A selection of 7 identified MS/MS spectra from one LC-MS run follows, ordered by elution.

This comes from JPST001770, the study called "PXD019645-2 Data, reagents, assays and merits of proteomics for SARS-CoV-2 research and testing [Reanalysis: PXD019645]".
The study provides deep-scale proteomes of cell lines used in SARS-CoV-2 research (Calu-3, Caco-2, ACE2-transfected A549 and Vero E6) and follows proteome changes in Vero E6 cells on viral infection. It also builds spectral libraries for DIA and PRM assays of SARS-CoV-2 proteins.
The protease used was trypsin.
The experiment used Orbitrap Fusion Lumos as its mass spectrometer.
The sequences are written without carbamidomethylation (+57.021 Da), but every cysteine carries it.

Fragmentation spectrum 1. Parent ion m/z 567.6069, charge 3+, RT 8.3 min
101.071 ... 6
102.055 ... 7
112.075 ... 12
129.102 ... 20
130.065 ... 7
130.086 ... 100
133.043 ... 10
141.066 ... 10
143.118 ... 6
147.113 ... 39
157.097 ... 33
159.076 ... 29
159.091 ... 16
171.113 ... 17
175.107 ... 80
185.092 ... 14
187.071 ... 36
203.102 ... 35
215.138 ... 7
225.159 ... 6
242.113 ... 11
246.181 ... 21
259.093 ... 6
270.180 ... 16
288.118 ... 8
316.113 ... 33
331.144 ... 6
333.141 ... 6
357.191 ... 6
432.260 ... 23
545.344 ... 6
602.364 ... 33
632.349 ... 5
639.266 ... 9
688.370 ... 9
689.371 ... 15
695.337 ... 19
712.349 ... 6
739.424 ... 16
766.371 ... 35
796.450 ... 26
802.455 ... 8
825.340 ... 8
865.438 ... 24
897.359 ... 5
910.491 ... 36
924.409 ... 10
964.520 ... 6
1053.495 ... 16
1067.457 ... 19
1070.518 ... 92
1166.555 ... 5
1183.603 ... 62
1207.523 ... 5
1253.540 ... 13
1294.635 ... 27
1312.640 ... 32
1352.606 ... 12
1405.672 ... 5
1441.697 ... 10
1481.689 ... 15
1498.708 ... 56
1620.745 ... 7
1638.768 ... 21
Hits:
1) TTGEELCNGHGLWVK [0.99]
Modified residues: only the fixed ones
Peak labels:
101.071 ... 6 (unassigned)
102.055 ... 7 (imm(E))
112.075 ... 12 (unassigned)
129.102 ... 20 (y1-H2O)
130.065 ... 7 (unassigned)
130.086 ... 100 (y1-NH3)
133.043 ... 10 (imm(C(cam)))
141.066 ... 10 (TG-H2O internal)
143.118 ... 6 (GL-CO internal)
147.113 ... 39 (y1)
157.097 ... 33 (unassigned)
159.076 ... 29 (TG internal)
159.091 ... 16 (imm(W))
171.113 ... 17 (GL internal)
175.107 ... 80 (a2)
185.092 ... 14 (b2-H2O)
187.071 ... 36 (GE internal)
203.102 ... 35 (b2)
215.138 ... 7 (unassigned)
225.159 ... 6 (unassigned)
242.113 ... 11 (b3-H2O)
246.181 ... 21 (y2)
259.093 ... 6 (EE internal)
270.180 ... 16 (unassigned)
288.118 ... 8 (TGE internal)
316.113 ... 33 (GEE internal)
331.144 ... 6 (unassigned)
333.141 ... 6 (unassigned)
357.191 ... 6 (GLW internal)
432.260 ... 23 (y3)
545.344 ... 6 (y4)
602.364 ... 33 (y5)
632.349 ... 5 (unassigned)
639.266 ... 9 (unassigned)
688.370 ... 9 (unassigned)
689.371 ... 15 (unassigned)
695.337 ... 19 (unassigned)
712.349 ... 6 (y12-H2O++)
739.424 ... 16 (y6)
766.371 ... 35 (unassigned)
796.450 ... 26 (y7)
802.455 ... 8 (unassigned)
825.340 ... 8 (unassigned)
865.438 ... 24 (unassigned)
897.359 ... 5 (unassigned)
910.491 ... 36 (y8)
924.409 ... 10 (unassigned)
964.520 ... 6 (unassigned)
1053.495 ... 16 (y9-NH3)
1067.457 ... 19 (unassigned)
1070.518 ... 92 (y9)
1166.555 ... 5 (unassigned)
1183.603 ... 62 (y10)
1207.523 ... 5 (unassigned)
1253.540 ... 13 (unassigned)
1294.635 ... 27 (y11-H2O)
1312.640 ... 32 (y11)
1352.606 ... 12 (unassigned)
1405.672 ... 5 (unassigned)
1441.697 ... 10 (y12)
1481.689 ... 15 (y13-NH3)
1498.708 ... 56 (y13)
1620.745 ... 7 (unassigned)
1638.768 ... 21 (unassigned)

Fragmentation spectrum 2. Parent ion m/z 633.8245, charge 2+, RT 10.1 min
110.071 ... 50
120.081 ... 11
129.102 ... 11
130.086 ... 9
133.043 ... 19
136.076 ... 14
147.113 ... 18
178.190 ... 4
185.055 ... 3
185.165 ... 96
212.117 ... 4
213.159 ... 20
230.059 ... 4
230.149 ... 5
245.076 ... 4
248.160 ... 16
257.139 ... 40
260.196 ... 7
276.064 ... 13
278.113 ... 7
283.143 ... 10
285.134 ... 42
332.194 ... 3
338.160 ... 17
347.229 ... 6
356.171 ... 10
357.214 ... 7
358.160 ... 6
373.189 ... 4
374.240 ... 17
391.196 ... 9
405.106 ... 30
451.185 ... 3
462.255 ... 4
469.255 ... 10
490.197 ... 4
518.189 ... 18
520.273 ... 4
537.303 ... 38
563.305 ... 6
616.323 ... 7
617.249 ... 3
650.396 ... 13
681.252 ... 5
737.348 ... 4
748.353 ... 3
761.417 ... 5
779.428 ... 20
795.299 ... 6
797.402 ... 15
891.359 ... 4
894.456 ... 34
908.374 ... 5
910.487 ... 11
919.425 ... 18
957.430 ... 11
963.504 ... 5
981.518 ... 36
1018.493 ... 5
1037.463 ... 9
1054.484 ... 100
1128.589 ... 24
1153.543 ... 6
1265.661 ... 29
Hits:
1) LVCDEIYNIK [0.99]
Modified residues: only the fixed ones
Peak labels:
110.071 ... 50 (unassigned)
120.081 ... 11 (unassigned)
129.102 ... 11 (y1-H2O)
130.086 ... 9 (y1-NH3)
133.043 ... 19 (imm(C(cam)))
136.076 ... 14 (imm(Y))
147.113 ... 18 (y1)
178.190 ... 4 (unassigned)
185.055 ... 3 (unassigned)
185.165 ... 96 (a2)
212.117 ... 4 (unassigned)
213.159 ... 20 (b2)
230.059 ... 4 (unassigned)
230.149 ... 5 (unassigned)
245.076 ... 4 (DE internal)
248.160 ... 16 (unassigned)
257.139 ... 40 (unassigned)
260.196 ... 7 (y2)
276.064 ... 13 (CD internal)
278.113 ... 7 (YN internal)
283.143 ... 10 (unassigned)
285.134 ... 42 (unassigned)
332.194 ... 3 (unassigned)
338.160 ... 17 (unassigned)
347.229 ... 6 (unassigned)
356.171 ... 10 (unassigned)
357.214 ... 7 (y3-NH3)
358.160 ... 6 (DEI internal)
373.189 ... 4 (b3)
374.240 ... 17 (y3)
391.196 ... 9 (IYN internal)
405.106 ... 30 (CDE internal)
451.185 ... 3 (unassigned)
462.255 ... 4 (unassigned)
469.255 ... 10 (unassigned)
490.197 ... 4 (unassigned)
518.189 ... 18 (CDEI internal)
520.273 ... 4 (y4-NH3)
537.303 ... 38 (y4)
563.305 ... 6 (unassigned)
616.323 ... 7 (unassigned)
617.249 ... 3 (unassigned)
650.396 ... 13 (unassigned)
681.252 ... 5 (unassigned)
737.348 ... 4 (unassigned)
748.353 ... 3 (unassigned)
761.417 ... 5 (y6-H2O)
779.428 ... 20 (y6)
795.299 ... 6 (unassigned)
797.402 ... 15 (unassigned)
891.359 ... 4 (unassigned)
894.456 ... 34 (y7)
908.374 ... 5 (unassigned)
910.487 ... 11 (unassigned)
919.425 ... 18 (unassigned)
957.430 ... 11 (unassigned)
963.504 ... 5 (unassigned)
981.518 ... 36 (unassigned)
1018.493 ... 5 (unassigned)
1037.463 ... 9 (y8-NH3)
1054.484 ... 100 (y8)
1128.589 ... 24 (unassigned)
1153.543 ... 6 (y9)
1265.661 ... 29 (unassigned)

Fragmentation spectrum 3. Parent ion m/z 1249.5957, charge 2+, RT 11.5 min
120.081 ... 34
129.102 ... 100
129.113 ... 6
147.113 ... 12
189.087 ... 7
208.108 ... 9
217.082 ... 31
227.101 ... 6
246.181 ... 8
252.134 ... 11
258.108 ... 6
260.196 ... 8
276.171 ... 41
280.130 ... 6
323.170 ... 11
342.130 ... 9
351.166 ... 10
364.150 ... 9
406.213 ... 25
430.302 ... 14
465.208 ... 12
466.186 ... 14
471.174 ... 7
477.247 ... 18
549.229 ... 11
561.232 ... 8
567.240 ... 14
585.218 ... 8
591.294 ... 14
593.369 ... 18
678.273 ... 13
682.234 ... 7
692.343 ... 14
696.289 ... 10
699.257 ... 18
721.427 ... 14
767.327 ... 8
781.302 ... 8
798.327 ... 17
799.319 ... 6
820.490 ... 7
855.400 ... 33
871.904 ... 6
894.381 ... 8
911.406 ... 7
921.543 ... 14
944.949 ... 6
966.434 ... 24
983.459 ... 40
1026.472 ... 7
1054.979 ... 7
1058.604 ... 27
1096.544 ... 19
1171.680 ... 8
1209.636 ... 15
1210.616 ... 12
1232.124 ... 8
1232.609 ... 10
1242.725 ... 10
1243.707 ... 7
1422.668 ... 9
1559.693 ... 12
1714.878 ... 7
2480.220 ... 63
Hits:
1) TDFKPEDENNVLIQYTNACVK [0.99]
Modified residues: only the fixed ones
Peak labels:
120.081 ... 34 (imm(F))
129.102 ... 100 (y1-H2O)
129.113 ... 6 (unassigned)
147.113 ... 12 (y1)
189.087 ... 7 (a2)
208.108 ... 9 (unassigned)
217.082 ... 31 (b2)
227.101 ... 6 (unassigned)
246.181 ... 8 (y2)
252.134 ... 11 (unassigned)
258.108 ... 6 (unassigned)
260.196 ... 8 (unassigned)
276.171 ... 41 (unassigned)
280.130 ... 6 (unassigned)
323.170 ... 11 (unassigned)
342.130 ... 9 (PED internal)
351.166 ... 10 (unassigned)
364.150 ... 9 (b3)
406.213 ... 25 (y3)
430.302 ... 14 (unassigned)
465.208 ... 12 (unassigned)
466.186 ... 14 (unassigned)
471.174 ... 7 (PEDE internal)
477.247 ... 18 (y4)
549.229 ... 11 (unassigned)
561.232 ... 8 (unassigned)
567.240 ... 14 (unassigned)
585.218 ... 8 (PEDEN internal)
591.294 ... 14 (y5)
593.369 ... 18 (unassigned)
678.273 ... 13 (unassigned)
682.234 ... 7 (unassigned)
692.343 ... 14 (y6)
696.289 ... 10 (unassigned)
699.257 ... 18 (PEDENN internal)
721.427 ... 14 (unassigned)
767.327 ... 8 (unassigned)
781.302 ... 8 (unassigned)
798.327 ... 17 (unassigned)
799.319 ... 6 (unassigned)
820.490 ... 7 (unassigned)
855.400 ... 33 (y7)
871.904 ... 6 (unassigned)
894.381 ... 8 (unassigned)
911.406 ... 7 (unassigned)
921.543 ... 14 (unassigned)
944.949 ... 6 (unassigned)
966.434 ... 24 (y8-NH3)
983.459 ... 40 (y8)
1026.472 ... 7 (unassigned)
1054.979 ... 7 (unassigned)
1058.604 ... 27 (unassigned)
1096.544 ... 19 (y9)
1171.680 ... 8 (unassigned)
1209.636 ... 15 (y10)
1210.616 ... 12 (unassigned)
1232.124 ... 8 (unassigned)
1232.609 ... 10 (unassigned)
1242.725 ... 10 (unassigned)
1243.707 ... 7 (unassigned)
1422.668 ... 9 (unassigned)
1559.693 ... 12 (unassigned)
1714.878 ... 7 (unassigned)
2480.220 ... 63 (unassigned)

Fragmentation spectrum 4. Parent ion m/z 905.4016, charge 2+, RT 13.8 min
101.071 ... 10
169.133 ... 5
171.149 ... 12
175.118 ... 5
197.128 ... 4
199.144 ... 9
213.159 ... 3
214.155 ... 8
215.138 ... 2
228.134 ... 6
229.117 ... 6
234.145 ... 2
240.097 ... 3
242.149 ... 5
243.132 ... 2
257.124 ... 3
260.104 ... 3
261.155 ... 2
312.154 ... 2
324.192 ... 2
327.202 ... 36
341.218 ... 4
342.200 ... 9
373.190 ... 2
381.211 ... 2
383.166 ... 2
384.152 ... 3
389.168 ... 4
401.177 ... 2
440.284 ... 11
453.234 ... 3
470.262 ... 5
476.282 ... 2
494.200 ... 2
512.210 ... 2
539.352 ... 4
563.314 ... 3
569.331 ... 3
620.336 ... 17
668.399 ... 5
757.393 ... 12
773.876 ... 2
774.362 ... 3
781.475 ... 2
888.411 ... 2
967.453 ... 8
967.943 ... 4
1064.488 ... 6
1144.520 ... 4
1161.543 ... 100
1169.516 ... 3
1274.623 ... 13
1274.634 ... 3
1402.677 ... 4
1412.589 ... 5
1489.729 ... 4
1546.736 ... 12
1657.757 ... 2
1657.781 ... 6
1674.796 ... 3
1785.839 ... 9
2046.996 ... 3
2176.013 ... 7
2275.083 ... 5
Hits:
1) NSPVDQSDFFYEFSK [0.90]
Modified residues: none
Peak labels:
101.071 ... 10 (imm(Q))
169.133 ... 5 (unassigned)
171.149 ... 12 (unassigned)
175.118 ... 5 (unassigned)
197.128 ... 4 (unassigned)
199.144 ... 9 (unassigned)
213.159 ... 3 (unassigned)
214.155 ... 8 (unassigned)
215.138 ... 2 (unassigned)
228.134 ... 6 (unassigned)
229.117 ... 6 (unassigned)
234.145 ... 2 (y2)
240.097 ... 3 (unassigned)
242.149 ... 5 (unassigned)
243.132 ... 2 (unassigned)
257.124 ... 3 (unassigned)
260.104 ... 3 (unassigned)
261.155 ... 2 (unassigned)
312.154 ... 2 (unassigned)
324.192 ... 2 (unassigned)
327.202 ... 36 (unassigned)
341.218 ... 4 (unassigned)
342.200 ... 9 (unassigned)
373.190 ... 2 (unassigned)
381.211 ... 2 (y3)
383.166 ... 2 (unassigned)
384.152 ... 3 (unassigned)
389.168 ... 4 (unassigned)
401.177 ... 2 (unassigned)
440.284 ... 11 (unassigned)
453.234 ... 3 (unassigned)
470.262 ... 5 (unassigned)
476.282 ... 2 (unassigned)
494.200 ... 2 (unassigned)
512.210 ... 2 (unassigned)
539.352 ... 4 (unassigned)
563.314 ... 3 (unassigned)
569.331 ... 3 (unassigned)
620.336 ... 17 (unassigned)
668.399 ... 5 (unassigned)
757.393 ... 12 (unassigned)
773.876 ... 2 (unassigned)
774.362 ... 3 (unassigned)
781.475 ... 2 (unassigned)
888.411 ... 2 (unassigned)
967.453 ... 8 (y7)
967.943 ... 4 (unassigned)
1064.488 ... 6 (y8-H2O)
1144.520 ... 4 (unassigned)
1161.543 ... 100 (unassigned)
1169.516 ... 3 (y9)
1274.623 ... 13 (unassigned)
1274.634 ... 3 (unassigned)
1402.677 ... 4 (unassigned)
1412.589 ... 5 (y11)
1489.729 ... 4 (unassigned)
1546.736 ... 12 (unassigned)
1657.757 ... 2 (unassigned)
1657.781 ... 6 (unassigned)
1674.796 ... 3 (unassigned)
1785.839 ... 9 (unassigned)
2046.996 ... 3 (unassigned)
2176.013 ... 7 (unassigned)
2275.083 ... 5 (unassigned)

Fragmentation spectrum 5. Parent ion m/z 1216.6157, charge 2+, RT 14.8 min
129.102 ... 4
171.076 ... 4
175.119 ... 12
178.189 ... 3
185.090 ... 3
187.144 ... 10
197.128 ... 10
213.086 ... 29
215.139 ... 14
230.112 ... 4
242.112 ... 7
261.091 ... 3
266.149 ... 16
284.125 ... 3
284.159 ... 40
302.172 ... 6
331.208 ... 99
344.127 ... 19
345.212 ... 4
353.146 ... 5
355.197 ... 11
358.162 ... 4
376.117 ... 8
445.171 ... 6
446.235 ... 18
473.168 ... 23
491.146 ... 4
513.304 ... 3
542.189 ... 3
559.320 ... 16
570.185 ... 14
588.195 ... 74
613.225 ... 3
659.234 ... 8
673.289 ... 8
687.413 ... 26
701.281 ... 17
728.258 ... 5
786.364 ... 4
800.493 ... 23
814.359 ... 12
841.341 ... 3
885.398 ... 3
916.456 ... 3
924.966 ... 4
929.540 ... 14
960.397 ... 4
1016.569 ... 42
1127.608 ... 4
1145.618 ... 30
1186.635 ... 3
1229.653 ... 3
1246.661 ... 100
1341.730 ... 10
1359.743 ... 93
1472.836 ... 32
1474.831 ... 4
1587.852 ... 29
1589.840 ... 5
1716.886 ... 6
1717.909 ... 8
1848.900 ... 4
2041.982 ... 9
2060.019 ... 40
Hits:
1) ITSAPDMEDILTESEIKLDGVR [0.99]
Modified residues: none
Peak labels:
129.102 ... 4 (unassigned)
171.076 ... 4 (unassigned)
175.119 ... 12 (y1)
178.189 ... 3 (unassigned)
185.090 ... 3 (PD-CO internal)
187.144 ... 10 (a2)
197.128 ... 10 (b2-H2O)
213.086 ... 29 (PD internal)
215.139 ... 14 (b2)
230.112 ... 4 (unassigned)
242.112 ... 7 (unassigned)
261.091 ... 3 (ME internal)
266.149 ... 16 (unassigned)
284.125 ... 3 (APD internal)
284.159 ... 40 (b3-H2O)
302.172 ... 6 (b3)
331.208 ... 99 (y3)
344.127 ... 19 (PDM internal)
345.212 ... 4 (unassigned)
353.146 ... 5 (unassigned)
355.197 ... 11 (b4-H2O)
358.162 ... 4 (EDI internal)
376.117 ... 8 (DME internal)
445.171 ... 6 (unassigned)
446.235 ... 18 (y4)
473.168 ... 23 (PDME internal)
491.146 ... 4 (DMED internal)
513.304 ... 3 (unassigned)
542.189 ... 3 (unassigned)
559.320 ... 16 (y5)
570.185 ... 14 (unassigned)
588.195 ... 74 (PDMED internal)
613.225 ... 3 (unassigned)
659.234 ... 8 (unassigned)
673.289 ... 8 (unassigned)
687.413 ... 26 (y6)
701.281 ... 17 (PDMEDI internal)
728.258 ... 5 (unassigned)
786.364 ... 4 (unassigned)
800.493 ... 23 (y7)
814.359 ... 12 (unassigned)
841.341 ... 3 (unassigned)
885.398 ... 3 (unassigned)
916.456 ... 3 (unassigned)
924.966 ... 4 (unassigned)
929.540 ... 14 (y8)
960.397 ... 4 (b9)
1016.569 ... 42 (y9)
1127.608 ... 4 (y10-H2O)
1145.618 ... 30 (y10)
1186.635 ... 3 (unassigned)
1229.653 ... 3 (unassigned)
1246.661 ... 100 (y11)
1341.730 ... 10 (y12-H2O)
1359.743 ... 93 (y12)
1472.836 ... 32 (y13)
1474.831 ... 4 (unassigned)
1587.852 ... 29 (y14)
1589.840 ... 5 (unassigned)
1716.886 ... 6 (y15)
1717.909 ... 8 (unassigned)
1848.900 ... 4 (unassigned)
2041.982 ... 9 (unassigned)
2060.019 ... 40 (y18)

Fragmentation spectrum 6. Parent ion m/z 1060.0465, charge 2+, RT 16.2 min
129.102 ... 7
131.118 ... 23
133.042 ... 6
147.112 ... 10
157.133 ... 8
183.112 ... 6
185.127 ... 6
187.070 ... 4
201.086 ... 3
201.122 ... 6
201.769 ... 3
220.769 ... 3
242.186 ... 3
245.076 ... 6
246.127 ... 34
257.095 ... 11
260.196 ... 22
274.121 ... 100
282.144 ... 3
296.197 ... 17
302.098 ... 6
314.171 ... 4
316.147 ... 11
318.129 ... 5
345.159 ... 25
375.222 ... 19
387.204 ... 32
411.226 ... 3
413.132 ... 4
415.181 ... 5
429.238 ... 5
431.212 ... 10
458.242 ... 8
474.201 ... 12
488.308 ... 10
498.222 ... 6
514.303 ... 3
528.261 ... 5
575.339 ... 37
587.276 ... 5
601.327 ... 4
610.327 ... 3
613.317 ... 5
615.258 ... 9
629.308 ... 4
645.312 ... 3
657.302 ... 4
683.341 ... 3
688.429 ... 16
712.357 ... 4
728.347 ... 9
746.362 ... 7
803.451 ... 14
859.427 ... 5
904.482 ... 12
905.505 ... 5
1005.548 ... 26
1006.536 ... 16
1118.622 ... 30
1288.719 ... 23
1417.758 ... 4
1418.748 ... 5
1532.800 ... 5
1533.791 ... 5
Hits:
1) ICLAEDEGLLTTDISIDLK [0.99]
Modified residues: only the fixed ones
Peak labels:
129.102 ... 7 (y1-H2O)
131.118 ... 23 (unassigned)
133.042 ... 6 (imm(C(cam)))
147.112 ... 10 (y1)
157.133 ... 8 (LA-CO internal)
183.112 ... 6 (IS-H2O internal)
185.127 ... 6 (LA internal)
187.070 ... 4 (EG internal)
201.086 ... 3 (AE internal)
201.122 ... 6 (IS internal)
201.769 ... 3 (unassigned)
220.769 ... 3 (unassigned)
242.186 ... 3 (y2-H2O)
245.076 ... 6 (ED internal)
246.127 ... 34 (a2)
257.095 ... 11 (unassigned)
260.196 ... 22 (y2)
274.121 ... 100 (b2)
282.144 ... 3 (unassigned)
296.197 ... 17 (unassigned)
302.098 ... 6 (DEG internal)
314.171 ... 4 (LAE internal)
316.147 ... 11 (DIS internal)
318.129 ... 5 (TTD internal)
345.159 ... 25 (CLA internal)
375.222 ... 19 (y3)
387.204 ... 32 (b3)
411.226 ... 3 (unassigned)
413.132 ... 4 (unassigned)
415.181 ... 5 (DEGL internal)
429.238 ... 5 (unassigned)
431.212 ... 10 (LTTD internal)
458.242 ... 8 (b4)
474.201 ... 12 (CLAE internal)
488.308 ... 10 (y4)
498.222 ... 6 (unassigned)
514.303 ... 3 (unassigned)
528.261 ... 5 (unassigned)
575.339 ... 37 (y5)
587.276 ... 5 (b5)
601.327 ... 4 (unassigned)
610.327 ... 3 (unassigned)
613.317 ... 5 (unassigned)
615.258 ... 9 (unassigned)
629.308 ... 4 (unassigned)
645.312 ... 3 (unassigned)
657.302 ... 4 (unassigned)
683.341 ... 3 (unassigned)
688.429 ... 16 (y6)
712.357 ... 4 (unassigned)
728.347 ... 9 (unassigned)
746.362 ... 7 (unassigned)
803.451 ... 14 (y7)
859.427 ... 5 (unassigned)
904.482 ... 12 (y8)
905.505 ... 5 (unassigned)
1005.548 ... 26 (y9)
1006.536 ... 16 (unassigned)
1118.622 ... 30 (y10)
1288.719 ... 23 (y12)
1417.758 ... 4 (y13)
1418.748 ... 5 (unassigned)
1532.800 ... 5 (y14)
1533.791 ... 5 (y14 13C)

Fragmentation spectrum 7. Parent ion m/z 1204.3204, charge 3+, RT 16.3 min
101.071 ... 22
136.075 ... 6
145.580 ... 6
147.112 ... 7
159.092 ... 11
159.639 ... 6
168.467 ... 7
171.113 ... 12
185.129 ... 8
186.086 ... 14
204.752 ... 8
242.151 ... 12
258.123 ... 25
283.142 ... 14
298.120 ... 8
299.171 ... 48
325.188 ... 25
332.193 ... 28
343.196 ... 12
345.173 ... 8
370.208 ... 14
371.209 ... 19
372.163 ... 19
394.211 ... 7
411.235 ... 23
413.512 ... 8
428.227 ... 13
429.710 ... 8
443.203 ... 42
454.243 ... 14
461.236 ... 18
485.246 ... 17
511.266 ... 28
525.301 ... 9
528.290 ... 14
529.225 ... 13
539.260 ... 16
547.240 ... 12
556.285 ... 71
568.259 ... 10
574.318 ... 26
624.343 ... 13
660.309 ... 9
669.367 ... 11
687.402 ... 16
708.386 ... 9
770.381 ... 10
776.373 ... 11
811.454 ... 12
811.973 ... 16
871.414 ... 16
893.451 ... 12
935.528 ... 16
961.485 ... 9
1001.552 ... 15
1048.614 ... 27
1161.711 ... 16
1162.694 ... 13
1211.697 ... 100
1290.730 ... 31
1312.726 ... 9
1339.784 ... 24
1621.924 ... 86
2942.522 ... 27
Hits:
1) LGQWAIGYVSSDGSILQTIPANKPLSQVLLEGQK [0.90]
Modified residues: none
Peak labels:
101.071 ... 22 (imm(Q))
136.075 ... 6 (imm(Y))
145.580 ... 6 (unassigned)
147.112 ... 7 (y1)
159.092 ... 11 (imm(W))
159.639 ... 6 (unassigned)
168.467 ... 7 (unassigned)
171.113 ... 12 (b2)
185.129 ... 8 (AI internal)
186.086 ... 14 (GQ internal)
204.752 ... 8 (unassigned)
242.151 ... 12 (LQ internal)
258.123 ... 25 (WA internal)
283.142 ... 14 (unassigned)
298.120 ... 8 (unassigned)
299.171 ... 48 (b3)
325.188 ... 25 (LQT-H2O internal)
332.193 ... 28 (y3)
343.196 ... 12 (LQT internal)
345.173 ... 8 (unassigned)
370.208 ... 14 (unassigned)
371.209 ... 19 (WAI internal)
372.163 ... 19 (GQW internal)
394.211 ... 7 (unassigned)
411.235 ... 23 (PANK internal)
413.512 ... 8 (unassigned)
428.227 ... 13 (WAIG internal)
429.710 ... 8 (unassigned)
443.203 ... 42 (GQWA internal)
454.243 ... 14 (unassigned)
461.236 ... 18 (y4)
485.246 ... 17 (b4)
511.266 ... 28 (unassigned)
525.301 ... 9 (PLSQV internal)
528.290 ... 14 (a5)
529.225 ... 13 (unassigned)
539.260 ... 16 (b5-NH3)
547.240 ... 12 (unassigned)
556.285 ... 71 (b5)
568.259 ... 10 (unassigned)
574.318 ... 26 (y5)
624.343 ... 13 (unassigned)
660.309 ... 9 (unassigned)
669.367 ... 11 (b6)
687.402 ... 16 (y6)
708.386 ... 9 (b7-H2O)
770.381 ... 10 (unassigned)
776.373 ... 11 (unassigned)
811.454 ... 12 (y15++)
811.973 ... 16 (unassigned)
871.414 ... 16 (unassigned)
893.451 ... 12 (unassigned)
935.528 ... 16 (unassigned)
961.485 ... 9 (unassigned)
1001.552 ... 15 (y9)
1048.614 ... 27 (unassigned)
1161.711 ... 16 (unassigned)
1162.694 ... 13 (unassigned)
1211.697 ... 100 (y11)
1290.730 ... 31 (unassigned)
1312.726 ... 9 (unassigned)
1339.784 ... 24 (y12)
1621.924 ... 86 (y15)
2942.522 ... 27 (unassigned)